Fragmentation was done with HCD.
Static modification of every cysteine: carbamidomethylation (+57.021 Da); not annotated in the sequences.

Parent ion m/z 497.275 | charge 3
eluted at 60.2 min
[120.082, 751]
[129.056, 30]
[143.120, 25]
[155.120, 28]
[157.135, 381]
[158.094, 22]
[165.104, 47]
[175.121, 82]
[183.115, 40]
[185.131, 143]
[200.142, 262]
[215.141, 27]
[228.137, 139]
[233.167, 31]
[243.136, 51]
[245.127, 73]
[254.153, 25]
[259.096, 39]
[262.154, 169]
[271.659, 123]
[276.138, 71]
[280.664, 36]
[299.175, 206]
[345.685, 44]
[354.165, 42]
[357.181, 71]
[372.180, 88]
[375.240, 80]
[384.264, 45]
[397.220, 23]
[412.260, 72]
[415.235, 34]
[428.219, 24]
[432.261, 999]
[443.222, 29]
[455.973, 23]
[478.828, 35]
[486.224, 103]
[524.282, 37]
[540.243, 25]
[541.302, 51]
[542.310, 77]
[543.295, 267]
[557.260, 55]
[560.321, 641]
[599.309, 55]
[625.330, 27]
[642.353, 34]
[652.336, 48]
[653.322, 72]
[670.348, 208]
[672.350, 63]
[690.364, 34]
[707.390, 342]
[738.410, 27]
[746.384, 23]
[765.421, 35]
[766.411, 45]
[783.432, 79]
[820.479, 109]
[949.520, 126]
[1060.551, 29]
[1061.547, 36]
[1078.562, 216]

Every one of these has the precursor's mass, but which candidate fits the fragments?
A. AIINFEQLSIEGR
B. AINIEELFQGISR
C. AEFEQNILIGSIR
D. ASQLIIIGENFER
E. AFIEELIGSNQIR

Choice B (AINIEELFQGISR).

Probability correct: 99%
Explained peaks: y4 432.26 | immonium F 120.08 | y5 560.32 | a2 157.14 | y6 707.39 | y5-NH3 543.30 | internal IN-CO 200.14 | y9 1078.56 | b6 670.35 | b3 299.18 | y2 262.15 | b2 185.13 | internal IN 228.14 | y8 949.52 | y5-H2O^2+ 271.66 | y7 820.48 | internal NIEE 486.22 | internal IEE 372.18 | y1 175.12 | y3 375.24 | b7 783.43 | y5-H2O 542.31 | y2-NH3 245.13 | b6-NH3 653.32 | b4 412.26 | internal FQ 276.14 | internal NIE 357.18 | internal IE 243.14 | b5 541.30 | b6-H2O 652.34 | b7-NH3 766.41 | a4 384.26 | y6-NH3^2+ 345.69 | internal EE 259.10 | b5-NH3 524.28 | y9-H2O isotope 1061.55 | y5^2+ 280.66 | b7-H2O 765.42 | y4-NH3 415.24 | a6 642.35 | y6-NH3 690.36 | y9-H2O 1060.55 | internal IE-CO 215.14 | y1-NH3 158.09